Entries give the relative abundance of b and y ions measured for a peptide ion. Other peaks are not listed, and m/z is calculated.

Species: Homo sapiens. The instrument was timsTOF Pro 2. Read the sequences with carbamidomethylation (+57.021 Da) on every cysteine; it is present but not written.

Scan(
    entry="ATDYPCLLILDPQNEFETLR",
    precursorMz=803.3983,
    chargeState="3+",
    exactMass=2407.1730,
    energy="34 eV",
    peaks=[(1474.754,25.1,"y(12)"),(1361.670,41.0,"y(11)"),(1275.629,4.6,"b(11)"),(1248.585,51.3,"y(10)"),(1160.602,22.6,"b(10)"),(1133.559,44.1,"y(9)"),(1047.518,35.4,"b(9)"),(1036.506,22.0,"y(8)"),(934.434,21.5,"b(8)"),(908.447,24.1,"y(7)"),(821.350,42.6,"b(7)"),(794.422,47.2,"y(13)^2+"),(794.404,42.6,"y(6)"),(737.880,77.4,"y(12)^2+"),(708.266,13.3,"b(6)"),(681.338,66.2,"y(11)^2+"),(665.362,23.1,"y(5)"),(624.796,64.1,"y(10)^2+"),(567.283,100.0,"y(9)^2+"),(518.757,75.4,"y(8)^2+"),(518.293,69.2,"y(4)")]
)

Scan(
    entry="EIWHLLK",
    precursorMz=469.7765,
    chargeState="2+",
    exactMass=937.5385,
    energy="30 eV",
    peaks=[(809.503,48.3,"y(6)"),(696.419,54.1,"y(5)"),(679.356,37.7,"b(5)"),(566.272,100.0,"b(4)"),(510.340,32.9,"y(4)"),(373.281,55.6,"y(3)")]
)

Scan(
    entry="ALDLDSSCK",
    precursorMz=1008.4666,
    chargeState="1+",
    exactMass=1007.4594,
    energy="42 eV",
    peaks=[(824.345,47.4,"y(7)"),(709.319,100.0,"y(6)"),(615.298,59.1,"b(6)"),(596.234,9.5,"y(5)"),(528.266,55.5,"b(5)"),(481.208,61.3,"y(4)"),(394.175,92.0,"y(3)"),(307.143,45.3,"y(2)")]
)

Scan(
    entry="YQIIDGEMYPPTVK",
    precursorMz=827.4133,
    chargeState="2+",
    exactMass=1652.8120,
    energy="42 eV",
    peaks=[(1362.697,17.4,"y(12)"),(1249.613,23.7,"y(11)"),(1136.529,12.1,"y(10)"),(1113.492,5.4,"b(9)"),(1021.502,7.3,"y(9)"),(964.481,3.6,"y(8)"),(950.429,13.0,"b(8)"),(835.438,18.2,"y(7)"),(819.388,6.3,"b(7)"),(704.398,11.7,"y(6)"),(633.324,2.8,"b(5)"),(541.334,100.0,"y(5)"),(518.297,12.0,"b(4)"),(444.282,10.5,"y(4)"),(405.213,17.4,"b(3)"),(292.129,13.1,"b(2)")]
)

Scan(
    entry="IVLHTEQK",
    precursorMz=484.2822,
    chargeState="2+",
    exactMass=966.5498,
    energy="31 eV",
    peaks=[(854.473,51.4,"y(7)"),(755.405,74.8,"y(6)"),(642.321,100.0,"y(5)"),(564.350,47.8,"b(5)"),(505.262,88.3,"y(4)"),(404.214,56.7,"y(3)")]
)

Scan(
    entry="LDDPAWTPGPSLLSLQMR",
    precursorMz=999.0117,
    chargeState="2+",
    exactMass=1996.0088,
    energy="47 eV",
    peaks=[(1299.709,47.0,"y(12)"),(1250.605,26.8,"b(12)"),(1198.661,44.4,"y(11)"),(1101.609,21.7,"y(10)"),(1044.587,11.6,"y(9)"),(947.534,11.1,"y(8)"),(896.415,22.7,"b(8)"),(860.502,55.6,"y(7)"),(799.362,46.5,"b(7)"),(747.418,23.7,"y(6)"),(698.314,100.0,"b(6)"),(634.334,43.9,"y(5)"),(512.235,81.3,"b(5)"),(441.198,28.8,"b(4)")]
)

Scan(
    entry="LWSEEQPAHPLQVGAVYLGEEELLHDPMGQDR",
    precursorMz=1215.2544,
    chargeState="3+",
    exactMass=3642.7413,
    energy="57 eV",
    peaks=[(1439.658,28.6,"y(12)"),(1283.634,47.9,"y(23)^2+"),(1178.566,46.9,"y(21)^2+"),(1078.495,44.9,"b(9)"),(1068.489,34.2,"y(9)"),(955.405,44.9,"y(8)"),(822.412,86.7,"b(15)^2+"),(818.346,16.8,"y(7)"),(773.346,35.2,"b(6)"),(703.319,33.7,"y(6)"),(645.288,32.6,"b(5)"),(606.266,68.4,"y(5)"),(478.206,100.0,"y(8)^2+")]
)

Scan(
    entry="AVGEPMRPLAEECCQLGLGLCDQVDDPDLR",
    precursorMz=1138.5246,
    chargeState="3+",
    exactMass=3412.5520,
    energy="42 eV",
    peaks=[(1515.711,25.7,"y(13)"),(1400.132,46.2,"b(25)^2+"),(1345.605,23.8,"y(11)"),(1293.084,43.8,"b(23)^2+"),(1280.630,25.2,"b(12)"),(1232.521,37.6,"y(10)"),(1196.514,42.4,"y(20)^2+"),(1171.542,45.2,"b(21)^2+"),(1072.491,16.7,"y(9)"),(1034.984,61.9,"b(19)^2+"),(1006.474,27.6,"b(18)^2+"),(987.456,26.7,"y(17)^2+"),(949.932,29.5,"b(17)^2+"),(921.421,56.2,"b(16)^2+"),(907.441,100.0,"y(16)^2+"),(864.879,61.9,"b(15)^2+"),(843.412,35.7,"y(15)^2+"),(829.405,46.2,"y(7)"),(786.870,92.9,"y(14)^2+"),(741.371,51.0,"b(7)"),(730.337,44.8,"y(6)"),(615.310,33.8,"y(5)"),(500.283,19.0,"y(4)"),(357.177,27.1,"b(4)"),(288.203,63.3,"y(2)")]
)

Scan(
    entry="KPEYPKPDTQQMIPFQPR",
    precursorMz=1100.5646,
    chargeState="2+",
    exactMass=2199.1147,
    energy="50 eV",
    peaks=[(1144.593,16.8,"y(9)"),(1016.535,46.0,"y(8)"),(757.436,42.5,"y(6)"),(743.409,25.7,"b(6)"),(644.352,73.4,"y(5)"),(518.261,100.0,"b(4)")]
)

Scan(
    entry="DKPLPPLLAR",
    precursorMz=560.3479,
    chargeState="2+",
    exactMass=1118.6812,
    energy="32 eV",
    peaks=[(876.567,61.8,"y(8)"),(779.514,31.2,"y(7)"),(666.430,100.0,"y(6)"),(569.377,57.9,"y(5)"),(551.319,13.1,"b(5)"),(472.324,6.3,"y(4)"),(454.266,21.2,"b(4)"),(341.182,18.4,"b(3)")]
)

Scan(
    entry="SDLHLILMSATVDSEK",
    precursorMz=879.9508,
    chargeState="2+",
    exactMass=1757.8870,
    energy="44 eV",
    peaks=[(1193.608,55.2,"y(11)"),(1080.524,42.8,"y(10)"),(967.440,82.9,"y(9)"),(923.502,64.7,"b(8)"),(836.400,64.7,"y(8)"),(749.368,100.0,"y(7)"),(679.377,47.6,"b(6)"),(566.293,88.6,"b(5)"),(453.209,94.3,"b(4)"),(363.187,79.1,"y(3)")]
)